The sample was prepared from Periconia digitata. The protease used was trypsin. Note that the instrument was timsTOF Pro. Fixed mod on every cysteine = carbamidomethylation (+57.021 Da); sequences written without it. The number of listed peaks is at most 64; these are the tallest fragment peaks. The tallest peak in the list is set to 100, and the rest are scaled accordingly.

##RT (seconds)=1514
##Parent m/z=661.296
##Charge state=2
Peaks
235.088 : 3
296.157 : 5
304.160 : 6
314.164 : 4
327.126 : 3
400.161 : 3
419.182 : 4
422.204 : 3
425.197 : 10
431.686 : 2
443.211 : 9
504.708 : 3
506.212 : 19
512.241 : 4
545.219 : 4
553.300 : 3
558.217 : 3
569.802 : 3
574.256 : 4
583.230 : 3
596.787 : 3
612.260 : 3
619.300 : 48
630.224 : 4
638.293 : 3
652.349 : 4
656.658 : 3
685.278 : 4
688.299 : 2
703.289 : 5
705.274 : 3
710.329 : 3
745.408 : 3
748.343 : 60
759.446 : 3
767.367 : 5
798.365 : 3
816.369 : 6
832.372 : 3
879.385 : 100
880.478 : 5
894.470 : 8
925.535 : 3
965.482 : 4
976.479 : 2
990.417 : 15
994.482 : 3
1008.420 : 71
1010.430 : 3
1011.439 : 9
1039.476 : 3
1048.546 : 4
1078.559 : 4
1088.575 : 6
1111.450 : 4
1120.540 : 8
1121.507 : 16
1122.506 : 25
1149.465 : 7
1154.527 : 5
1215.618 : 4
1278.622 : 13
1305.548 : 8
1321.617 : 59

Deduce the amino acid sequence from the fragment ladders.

Precursor m/z 661.296 at 2+ works out to 1320.577 Da neutral mass.

Take water plus a proton (19.018) as the start and read the y series from the C-terminus:
y2 304.160: +285.142 = a gap consistent with E + R, or V + W
y3 419.182: +115.022 = D
y4 506.212: +87.030 = S
y5 619.300: +113.088 = L/I
y6 748.343: +129.043 = E
y7 879.385: +131.042 = M
y8 1008.420: +129.035 = E
y9 1121.507: +113.087 = L/I
Gap between the last y ion and the whole peptide (MH+): 200.08 = a gap consistent with A + E

b series (read from the N-terminus; start 1.007, a proton):
b 314.164: +313.157 = a gap of unknown composition
b 443.211: +129.047 = E
b 574.256: +131.045 = M
b 703.289: +129.033 = E
b 816.369: +113.080 = L/I

That gives <gap 200.08>LEMELSD<gap 285.142>; these steps do not settle the rest. I and L are not distinguished.

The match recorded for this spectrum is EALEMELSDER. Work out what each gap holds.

200.08 Da is EA, whose residues add up to 200.080.
285.142 Da is ER, whose residues add up to 285.144.
Peptide mass: 1320.587 Da (calculated).

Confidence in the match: confident
Fragment matches:
* 296.157 = b3-H2O
* 304.160 = y2
* 314.164 = b3
* 419.182 = y3
* 425.197 = b4-H2O
* 431.686 = y7-NH3²⁺
* 443.211 = b4
* 504.708 = y8²⁺
* 506.212 = y4
* 574.256 = b5
* 596.787 = y10²⁺
* 619.300 = y5
* 685.278 = b6-H2O
* 703.289 = b6
* 748.343 = y6
* 798.365 = b7-H2O
* 816.369 = b7
* 879.385 = y7
* 990.417 = y8-H2O
* 1008.420 = y8
* 1121.507 = y9